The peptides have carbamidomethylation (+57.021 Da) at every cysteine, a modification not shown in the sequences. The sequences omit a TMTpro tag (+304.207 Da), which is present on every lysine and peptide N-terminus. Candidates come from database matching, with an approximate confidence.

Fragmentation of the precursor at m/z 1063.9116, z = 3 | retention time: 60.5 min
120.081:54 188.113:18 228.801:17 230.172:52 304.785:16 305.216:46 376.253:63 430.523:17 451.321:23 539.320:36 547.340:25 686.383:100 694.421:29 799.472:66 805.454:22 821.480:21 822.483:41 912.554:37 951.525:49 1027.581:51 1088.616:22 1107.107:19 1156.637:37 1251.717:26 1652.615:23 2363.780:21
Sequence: AYFILDEFLMGGDVQDTSKK
Confidence in the match: highly likely
Could also be: none in contention
PTMs: only the fixed ones
Formula: C127[13C]21H232N26[15N]6O42S
Calculated mass: 3188.7249 Da
Matched intensity: 51%
Backbone bonds with an ion: 7 of 19
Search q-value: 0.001
Protein match: AP-1 complex subunit sigma-1A (Ap1s1, P61967)
Protein positions: 110-129
Species: Mus musculus
Interpreted peaks: 686.383 b3 | 799.472 b4 | 376.253 b1 | 120.081 immonium F | 1027.581 b6 | 305.216 tag ion | 912.554 b5 | 539.320 b2 | 451.321 y1

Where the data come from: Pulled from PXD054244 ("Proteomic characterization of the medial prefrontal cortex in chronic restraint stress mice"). The sample under study is from Mus musculus. Experimental condition: material: medial prefrontal cortex. The proteins were cleaved with trypsin. The mass spectrometer used for acquisition was Orbitrap Fusion Lumos.